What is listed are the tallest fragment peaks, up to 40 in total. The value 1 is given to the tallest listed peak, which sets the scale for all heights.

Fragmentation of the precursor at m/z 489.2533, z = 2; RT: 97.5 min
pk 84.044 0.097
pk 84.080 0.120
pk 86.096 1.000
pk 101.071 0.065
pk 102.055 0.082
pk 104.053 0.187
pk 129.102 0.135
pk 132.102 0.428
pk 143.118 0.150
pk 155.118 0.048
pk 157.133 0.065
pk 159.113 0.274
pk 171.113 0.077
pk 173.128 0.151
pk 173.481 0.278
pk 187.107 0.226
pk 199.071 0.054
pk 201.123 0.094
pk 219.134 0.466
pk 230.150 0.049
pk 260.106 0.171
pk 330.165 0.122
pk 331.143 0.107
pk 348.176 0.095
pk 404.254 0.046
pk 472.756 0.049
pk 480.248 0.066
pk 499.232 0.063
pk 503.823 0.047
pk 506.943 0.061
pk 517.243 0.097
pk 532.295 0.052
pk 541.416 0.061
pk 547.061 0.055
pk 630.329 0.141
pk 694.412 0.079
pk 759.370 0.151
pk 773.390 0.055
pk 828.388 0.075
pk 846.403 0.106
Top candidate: SVMQALESL
Estimated probability: 95%
Formula: C41H72N10O15S | Mass error: +2.2 ppm | Cleavages seen: 6 of 8 | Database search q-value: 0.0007 | Order not shown by the fragments: S1-V2, M3-Q4
Fragment annotation: [(86.096, "Imm-L/I"), (219.134, "y2"), (132.102, "y1"), (159.113, "a2"), (187.107, "b2"), (104.053, "Imm-M"), (260.106, "internal-MQ"), (759.370, "b7"), (630.329, "b6"), (330.165, "y3-H2O"), (331.143, "internal-MQA"), (846.403, "b8"), (84.044, "Imm-E-H2O"), (517.243, "b5"), (348.176, "y3"), (201.123, "y2-H2O"), (102.055, "Imm-E"), (828.388, "b8-H2O"), (480.248, "p-H2O 2+"), (101.071, "Imm-Q"), (499.232, "b5-H2O"), (773.390, "y7-H2O"), (532.295, "y5")]

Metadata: The sample was taken from Homo sapiens. Experimental condition: run type: fraction series; strain: SK-N-MC expressing HLA-A*02:01; material: cells; health: Ewing sarcoma; treatment: interferon gamma; dose: 100 IU/mL; time: 24 h; extract: HLA class I peptides (bb7.2 immunoprecipitation); fraction: 5. Keep in mind that nobody digested this sample with a protease before measuring it. MS/MS on Orbitrap Fusion, fragmentation by HCD.